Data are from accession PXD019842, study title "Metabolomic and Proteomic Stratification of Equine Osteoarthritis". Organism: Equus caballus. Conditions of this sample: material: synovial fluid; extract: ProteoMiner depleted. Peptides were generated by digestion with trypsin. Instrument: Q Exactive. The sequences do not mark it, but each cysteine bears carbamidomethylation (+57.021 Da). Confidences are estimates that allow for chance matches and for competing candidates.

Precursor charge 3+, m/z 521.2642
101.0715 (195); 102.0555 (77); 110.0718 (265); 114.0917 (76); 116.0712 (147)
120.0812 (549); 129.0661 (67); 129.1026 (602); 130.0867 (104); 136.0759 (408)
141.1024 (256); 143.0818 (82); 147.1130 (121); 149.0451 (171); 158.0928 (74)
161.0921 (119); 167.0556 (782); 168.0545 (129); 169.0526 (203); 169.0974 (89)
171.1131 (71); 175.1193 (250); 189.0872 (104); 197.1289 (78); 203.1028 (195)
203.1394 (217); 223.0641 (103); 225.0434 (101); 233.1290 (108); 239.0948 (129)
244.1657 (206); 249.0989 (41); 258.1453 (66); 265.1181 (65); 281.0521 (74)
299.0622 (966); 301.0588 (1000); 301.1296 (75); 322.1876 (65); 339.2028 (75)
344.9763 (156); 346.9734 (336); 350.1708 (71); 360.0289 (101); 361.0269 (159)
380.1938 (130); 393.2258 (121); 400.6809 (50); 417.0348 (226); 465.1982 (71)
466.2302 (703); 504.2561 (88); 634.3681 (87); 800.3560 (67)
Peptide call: IEHYEQQIQAFR - high
Modifications: none; Matched intensity: 22%; Backbone bonds with an ion: 6 of 11; Source protein: Complement component C9 (C9, P48770); Species: Equus caballus; Observed mass: 1560.771 Da
Identified fragments: [(175.1193, "y1"), (322.1876, "y2"), (393.2258, "y3"), (634.3681, "y5"), (380.1938, "b3"), (800.3560, "b6"), (400.6809, "b6²⁺"), (158.0928, "y1-NH3"), (504.2561, "y4-NH3"), (101.0715, "imm Q"), (102.0555, "imm E"), (110.0718, "imm H"), (120.0812, "imm F"), (136.0759, "imm Y")]